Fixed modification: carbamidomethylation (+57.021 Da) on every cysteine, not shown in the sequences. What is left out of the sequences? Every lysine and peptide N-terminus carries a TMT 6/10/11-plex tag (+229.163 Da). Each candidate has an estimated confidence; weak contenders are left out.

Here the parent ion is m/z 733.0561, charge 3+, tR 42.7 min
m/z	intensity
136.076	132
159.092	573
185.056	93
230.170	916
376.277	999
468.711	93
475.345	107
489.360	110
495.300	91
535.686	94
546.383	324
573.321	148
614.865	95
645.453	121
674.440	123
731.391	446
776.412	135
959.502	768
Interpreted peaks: 136.076 is immonium Y, 159.092 is immonium W, 230.170 is intact tag, 376.277 is y(1), 489.360 is y(2), 546.383 is y(3), 573.321 is b(4), 674.440 is y(4), 731.391 is b(6), 959.502 is b(8)
Candidates, best first:
- QASGGTIDWTYNQGIK (probable)
Mods: only the fixed ones
Theoretical neutral mass: 2196.1581 Da
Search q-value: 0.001
Protein match: Carboxypeptidase A1 (cpa5, Q6PHV5)
Protein positions: 359-374
Order not fixed by the main ion series: Q1-G4, G5-T6, I7-D8, W9-N12

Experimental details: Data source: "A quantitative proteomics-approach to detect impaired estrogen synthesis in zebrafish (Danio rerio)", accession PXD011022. The sample was prepared from Danio rerio. Digested with trypsin. Acquisition instrument: Q Exactive.